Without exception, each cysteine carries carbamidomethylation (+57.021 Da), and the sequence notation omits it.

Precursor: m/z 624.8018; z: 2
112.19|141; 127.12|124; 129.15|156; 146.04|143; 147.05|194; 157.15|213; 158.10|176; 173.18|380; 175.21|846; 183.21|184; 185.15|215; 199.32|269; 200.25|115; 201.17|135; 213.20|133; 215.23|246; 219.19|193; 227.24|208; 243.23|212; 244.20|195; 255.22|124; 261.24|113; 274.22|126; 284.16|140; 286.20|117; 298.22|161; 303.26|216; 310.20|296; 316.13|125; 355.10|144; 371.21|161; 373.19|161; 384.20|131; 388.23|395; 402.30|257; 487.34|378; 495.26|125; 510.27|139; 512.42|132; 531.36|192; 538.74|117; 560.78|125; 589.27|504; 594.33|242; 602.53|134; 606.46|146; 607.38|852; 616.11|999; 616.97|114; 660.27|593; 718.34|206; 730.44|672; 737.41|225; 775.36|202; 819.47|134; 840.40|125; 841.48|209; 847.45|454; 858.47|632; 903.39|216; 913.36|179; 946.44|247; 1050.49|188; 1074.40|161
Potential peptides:
- [Acetyl]-RFQDEEVQR, favoured
Measured neutral mass: 1247.589 Da
Fragment annotation:
157.15  y(1)-H2O
175.21  y(1)
286.20  y(2)-NH3
303.26  y(2)
384.20  y(3)-H2O
388.23  y(6)²⁺
402.30  y(3)
531.36  y(4)
589.27  b(4)
616.11  prec-H2O²⁺
660.27  y(5)
718.34  b(5)
775.36  y(6)
847.45  b(6)
903.39  y(7)
946.44  b(7)
1050.49  y(8)
1074.40  b(8)

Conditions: The sample: organism: Salmonella enterica serovar Typhimurium; material: cells; medium: M9CA medium with glucose. Enzymatic digestion was performed using trypsin. Instrument used: Orbitrap Fusion Lumos. Fragments were measured at unit resolution, so match them within 0.5 m/z.